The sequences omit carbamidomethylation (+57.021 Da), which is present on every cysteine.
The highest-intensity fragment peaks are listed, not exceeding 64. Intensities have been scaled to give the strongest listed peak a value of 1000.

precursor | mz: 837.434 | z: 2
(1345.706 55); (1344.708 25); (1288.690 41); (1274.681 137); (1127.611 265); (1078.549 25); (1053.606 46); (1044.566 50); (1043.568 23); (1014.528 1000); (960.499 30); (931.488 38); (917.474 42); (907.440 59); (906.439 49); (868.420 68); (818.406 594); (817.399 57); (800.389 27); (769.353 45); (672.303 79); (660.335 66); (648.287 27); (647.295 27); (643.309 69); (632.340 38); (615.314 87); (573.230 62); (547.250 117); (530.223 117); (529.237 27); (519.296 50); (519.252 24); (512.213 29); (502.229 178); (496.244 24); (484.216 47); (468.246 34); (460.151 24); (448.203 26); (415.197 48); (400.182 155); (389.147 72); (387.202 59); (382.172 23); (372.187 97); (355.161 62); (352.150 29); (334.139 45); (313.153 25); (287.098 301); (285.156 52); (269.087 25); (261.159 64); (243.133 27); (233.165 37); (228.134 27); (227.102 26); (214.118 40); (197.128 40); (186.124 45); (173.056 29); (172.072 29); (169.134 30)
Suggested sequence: DGNLFLPVPSDCLVK, probability 0.99
Mods: only the fixed ones | Chemical formula: C75H120N18O23S | Intensity explained: 71% | Bond coverage: 8 of 14 | Source protein: CRISPR-associated protein Cmr3 (aq_386, O66707) | Organism: Aquifex aeolicus | Neutral mass: 1672.853 Da | Residues the ladder does not order: D1-G2, P9-D11, C12-K15
Matched peaks:
169.134,internal PV-CO
172.072,internal GN
173.056,b2
197.128,internal PV
228.134,internal NL
233.165,internal LF-CO
261.159,internal LF
269.087,b3-H2O
285.156,internal GNL
287.098,b3
372.187,a4
382.172,b4-H2O
389.147,internal DCL
400.182,b4
460.151,internal PSDC
519.252,a5
519.296,y4
529.237,b5-H2O
530.223,b5-NH3
547.250,b5
573.230,internal PSDCL
632.340,a6
643.309,b6-NH3
660.335,b6
672.303,internal PSDCLV
800.389,y7-H2O
818.406,y7
917.474,y8
1014.528,y9
1127.611,y10
1274.681,y11

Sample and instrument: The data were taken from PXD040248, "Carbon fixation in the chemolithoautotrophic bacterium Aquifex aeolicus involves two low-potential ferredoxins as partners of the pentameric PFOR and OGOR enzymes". Organism: Aquifex aeolicus. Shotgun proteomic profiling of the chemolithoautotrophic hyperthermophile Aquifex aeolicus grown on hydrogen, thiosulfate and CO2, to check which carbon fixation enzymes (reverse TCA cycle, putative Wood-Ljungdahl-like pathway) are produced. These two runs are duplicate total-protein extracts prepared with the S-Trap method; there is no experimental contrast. Sample details: strain: VF5; material: cells; medium: SME mineral medium with thiosulfate under H2/CO2; time: late exponential phase; extract: total protein extract (5% SDS), S-Trap digestion. Digestion protease: trypsin. Acquired on Q Exactive with HCD.